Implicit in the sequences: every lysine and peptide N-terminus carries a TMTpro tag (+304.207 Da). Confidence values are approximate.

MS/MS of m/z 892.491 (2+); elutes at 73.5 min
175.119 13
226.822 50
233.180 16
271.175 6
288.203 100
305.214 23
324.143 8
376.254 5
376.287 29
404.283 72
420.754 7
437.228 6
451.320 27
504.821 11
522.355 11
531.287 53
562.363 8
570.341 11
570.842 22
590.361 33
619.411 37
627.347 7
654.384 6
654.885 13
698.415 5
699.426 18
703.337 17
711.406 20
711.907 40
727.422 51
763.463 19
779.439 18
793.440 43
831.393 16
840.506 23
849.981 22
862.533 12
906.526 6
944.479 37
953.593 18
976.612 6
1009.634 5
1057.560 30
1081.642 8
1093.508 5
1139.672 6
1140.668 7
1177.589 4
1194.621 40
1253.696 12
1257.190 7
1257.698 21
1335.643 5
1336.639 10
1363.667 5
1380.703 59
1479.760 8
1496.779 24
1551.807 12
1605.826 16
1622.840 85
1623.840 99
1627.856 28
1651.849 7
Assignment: VWHILQGDQDLR
How sure: near certain
Modified residues: only the fixed ones
Formula: C74[13C]7H127N21[15N]2O22
Calculated mass: 1782.9702 Da
Backbone bonds with an ion: 9 of 11
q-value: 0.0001
Precursor neutral mass: 1782.967 Da
Fragment matches:
- y(1), 175.119
- y(2)-NH3, 271.175
- y(2), 288.203
- whole tag, 305.214
- int(WH), 324.143
- a(1), 376.287
- b(1), 404.283
- int(WHI), 437.228
- y(4), 531.287
- a(2), 562.363
- b(2), 590.361
- b(8)++, 627.347
- a(3), 699.426
- y(6), 703.337
- b(3), 727.422
- y(7), 831.393
- b(4), 840.506
- y(8), 944.479
- b(5), 953.593
- y(9), 1057.560
- b(6), 1081.642
- y(10)-NH3, 1177.589
- y(10), 1194.621
- b(8), 1253.696
- y(11)-NH3, 1363.667
- y(11), 1380.703
- b(10)-NH3, 1479.760
- b(10), 1496.779
Likely co-fragmented peptide: AKAEMPANYLIVGSPAK, 3+, precursor 891.52. Ions: y(1) 451.320, y(2) 522.355, y(3) 619.411, y(5) 763.463, y(6) 862.533, b(5) 1139.672

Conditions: Cleavage enzyme: trypsin. Acquisition was done on Orbitrap Fusion Lumos.